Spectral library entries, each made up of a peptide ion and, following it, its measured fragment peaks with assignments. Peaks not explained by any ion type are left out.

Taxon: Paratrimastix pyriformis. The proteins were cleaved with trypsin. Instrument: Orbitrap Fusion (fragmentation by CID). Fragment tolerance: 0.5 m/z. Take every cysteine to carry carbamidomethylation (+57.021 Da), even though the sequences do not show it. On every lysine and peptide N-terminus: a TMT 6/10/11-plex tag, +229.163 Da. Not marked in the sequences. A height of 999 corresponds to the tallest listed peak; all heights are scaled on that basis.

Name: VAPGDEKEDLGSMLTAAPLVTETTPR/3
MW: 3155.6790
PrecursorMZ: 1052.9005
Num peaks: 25
400.29 240 b2
669.28 436 b5
670.30 128 b5 iso1
700.19 390 b9++
757.10 207 b10++
885.56 237 b13-H2O++
894.47 200 b13++
937.00 127 y18++
951.13 561 b14++
1001.78 340 b15++ or y19++
1013.69 999 y9
1014.85 167 y9 iso1
1027.92 191 b16-H2O++
1036.88 177 b16++
1072.50 331 b17++
1084.60 228 y10
1085.78 162 y10 iso1
1155.61 327 y11 or b7
1180.50 298 y20++
1244.72 306 y21++
1256.67 264 y12
1331.07 122 y23++
1379.30 318 y24++
1500.74 542 y14
1501.86 507 y14 iso1
Reliability: confident